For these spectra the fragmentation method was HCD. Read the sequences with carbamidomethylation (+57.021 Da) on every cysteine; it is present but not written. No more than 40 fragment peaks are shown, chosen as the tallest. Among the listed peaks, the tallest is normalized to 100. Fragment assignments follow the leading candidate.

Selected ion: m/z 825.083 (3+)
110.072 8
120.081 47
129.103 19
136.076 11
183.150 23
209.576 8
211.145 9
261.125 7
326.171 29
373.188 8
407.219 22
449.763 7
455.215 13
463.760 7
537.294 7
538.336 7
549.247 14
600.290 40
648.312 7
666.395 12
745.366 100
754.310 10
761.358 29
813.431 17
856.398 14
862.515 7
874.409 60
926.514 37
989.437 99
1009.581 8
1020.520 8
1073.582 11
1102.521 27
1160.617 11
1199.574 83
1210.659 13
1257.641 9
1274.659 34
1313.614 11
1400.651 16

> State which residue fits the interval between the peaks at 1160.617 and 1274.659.
The residue matching the gap of 114.042 is asparagine (N), residue mass 114.043.

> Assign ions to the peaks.
imm. F = 120.081 | PL-CO internal = 183.150 | PL internal = 211.145 | PLD internal = 326.171 | y6++ = 373.188 | b7++ = 407.219 | PLDE internal = 455.215 | b8++ = 463.760 | b9++ = 537.294 | b5 = 538.336 | y4 = 549.247 | y10++ = 600.290 | y5 = 648.312 | b6 = 666.395 | y6 = 745.366 | b7 = 813.431 | y7-H2O = 856.398 | b8-CH4SO = 862.515 | y7 = 874.409 | b8 = 926.514 | y8 = 989.437 | b9-CH4SO = 1009.581 | b9 = 1073.582 | y9 = 1102.521 | b10 = 1160.617 | y10 = 1199.574 | b11-CH4SO = 1210.659 | b11-NH3 = 1257.641 | b11 = 1274.659 | y11 = 1313.614 | y12 = 1400.651

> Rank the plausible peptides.
KPVNVQM(ox)LFSNPLDEPVRDCV (99%)